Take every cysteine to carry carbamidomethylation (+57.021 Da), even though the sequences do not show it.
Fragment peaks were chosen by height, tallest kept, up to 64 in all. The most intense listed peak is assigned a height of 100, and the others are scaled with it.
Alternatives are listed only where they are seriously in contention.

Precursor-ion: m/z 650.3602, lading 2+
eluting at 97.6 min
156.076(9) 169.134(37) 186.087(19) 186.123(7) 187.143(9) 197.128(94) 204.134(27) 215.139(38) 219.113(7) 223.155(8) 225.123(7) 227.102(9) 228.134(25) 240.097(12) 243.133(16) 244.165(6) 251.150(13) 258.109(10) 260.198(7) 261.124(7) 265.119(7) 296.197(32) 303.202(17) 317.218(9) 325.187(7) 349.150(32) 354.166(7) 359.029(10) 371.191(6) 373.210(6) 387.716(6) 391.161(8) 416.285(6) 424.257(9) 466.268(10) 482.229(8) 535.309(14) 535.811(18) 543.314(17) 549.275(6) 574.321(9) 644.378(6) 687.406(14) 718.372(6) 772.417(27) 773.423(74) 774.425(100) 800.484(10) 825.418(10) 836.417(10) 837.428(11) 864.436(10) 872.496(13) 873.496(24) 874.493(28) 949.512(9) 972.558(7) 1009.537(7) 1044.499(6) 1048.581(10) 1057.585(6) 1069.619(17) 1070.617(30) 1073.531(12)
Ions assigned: 260.198 [y2 +LK] | 574.321 [y5 +EAN] | 687.406 [y6 +I] | 800.484 [y7 +I] | 1057.585 [y9 +EQ] | 243.133 [b2 +LE] | 225.123 [b2-H2O] | 354.166 [b3-H2O] | 482.229 [b4-H2O] | 837.428 [b7-H2O] | 215.139 [a2]
Shortlist:
* LEEQIIEANLK (confidence 75%)
Measured neutral mass: 1298.706 Da

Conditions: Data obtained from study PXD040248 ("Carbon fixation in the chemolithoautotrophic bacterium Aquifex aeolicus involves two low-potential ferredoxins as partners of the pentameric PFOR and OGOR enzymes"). Species of origin: Aquifex aeolicus. Experimental condition: strain: VF5; material: cells; medium: SME mineral medium with thiosulfate under H2/CO2; time: late exponential phase; extract: total protein extract (5% SDS), S-Trap digestion. Digestion of the proteins employed trypsin. Fragmentation by HCD; spectra measured on Q Exactive.